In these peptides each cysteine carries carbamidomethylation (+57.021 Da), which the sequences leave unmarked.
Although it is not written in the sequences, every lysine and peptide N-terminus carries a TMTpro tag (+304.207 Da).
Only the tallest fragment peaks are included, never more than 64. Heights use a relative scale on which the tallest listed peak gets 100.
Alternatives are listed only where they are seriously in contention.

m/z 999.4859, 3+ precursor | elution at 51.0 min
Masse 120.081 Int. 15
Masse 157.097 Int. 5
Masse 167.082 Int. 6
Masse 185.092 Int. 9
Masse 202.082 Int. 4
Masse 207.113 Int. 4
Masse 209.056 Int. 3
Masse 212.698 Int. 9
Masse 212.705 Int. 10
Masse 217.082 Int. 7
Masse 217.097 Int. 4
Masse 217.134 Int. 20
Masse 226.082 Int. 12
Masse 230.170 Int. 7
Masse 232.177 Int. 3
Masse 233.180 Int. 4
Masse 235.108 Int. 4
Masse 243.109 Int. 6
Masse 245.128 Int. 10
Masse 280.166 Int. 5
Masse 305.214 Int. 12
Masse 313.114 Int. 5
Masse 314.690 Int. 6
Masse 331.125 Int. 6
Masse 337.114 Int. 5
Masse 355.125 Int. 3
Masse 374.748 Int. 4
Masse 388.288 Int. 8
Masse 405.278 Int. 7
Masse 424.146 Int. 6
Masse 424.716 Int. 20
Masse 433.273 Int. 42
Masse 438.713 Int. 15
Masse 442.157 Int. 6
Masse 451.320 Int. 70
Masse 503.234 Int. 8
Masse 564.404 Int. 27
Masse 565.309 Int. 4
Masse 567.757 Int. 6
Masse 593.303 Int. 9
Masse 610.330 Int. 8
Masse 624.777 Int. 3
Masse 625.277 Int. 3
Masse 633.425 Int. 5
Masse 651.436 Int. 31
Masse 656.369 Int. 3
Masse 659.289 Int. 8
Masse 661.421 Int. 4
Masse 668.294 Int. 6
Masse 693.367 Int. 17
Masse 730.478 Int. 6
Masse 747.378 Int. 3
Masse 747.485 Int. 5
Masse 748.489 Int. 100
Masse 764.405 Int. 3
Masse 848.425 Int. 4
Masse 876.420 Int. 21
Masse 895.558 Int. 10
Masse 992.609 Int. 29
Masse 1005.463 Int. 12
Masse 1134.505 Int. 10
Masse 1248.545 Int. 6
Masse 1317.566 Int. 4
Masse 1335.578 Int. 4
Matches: {"QCM[Oxidation]AEEENSFSENQPFPSLK": "90%"}
Formula: C116[13C]14H200N28[15N]4O44S2; Mass error: +5.7 ppm; Matched intensity: 71%; Backbone bonds with an ion: 8 of 19; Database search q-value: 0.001; Observed mass: 2995.436 Da; Residues the ladder does not order: M3-Q14
Peak labels: 748.49 y4, 451.32 y1, 433.27 b1, 651.44 y3, 992.61 y6, 564.40 y2, 876.42 b5-CH4SO, 217.13 internal PF-CO, 120.08 imm. F, 305.21 tag ion, 1005.46 b6-CH4SO, 245.13 internal PF, 895.56 y5, 1134.51 b7-CH4SO, 593.30 b2, 185.09 internal PS, 405.28 a1, 217.08 internal SE, 167.08 internal PS-H2O, 331.13 internal ENS, 243.11 internal NQ, 730.48 y4-H2O, 1248.55 b8-CH4SO, 157.10 internal PS-CO, 633.43 y3-H2O, 313.11 internal ENS-H2O, 207.11 internal SF-CO, 374.75 y4²⁺, 217.10 internal SF-H2O, 202.08 internal NS, 565.31 a2, 1335.58 b9-CH4SO, 235.11 internal SF, 747.38 b4-CH4SO

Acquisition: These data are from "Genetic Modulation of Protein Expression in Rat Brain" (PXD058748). The sample derives from Rattus norvegicus. Sample details: material: whole brain. For digestion, trypsin was used. MS/MS on Orbitrap Fusion, fragmentation by HCD.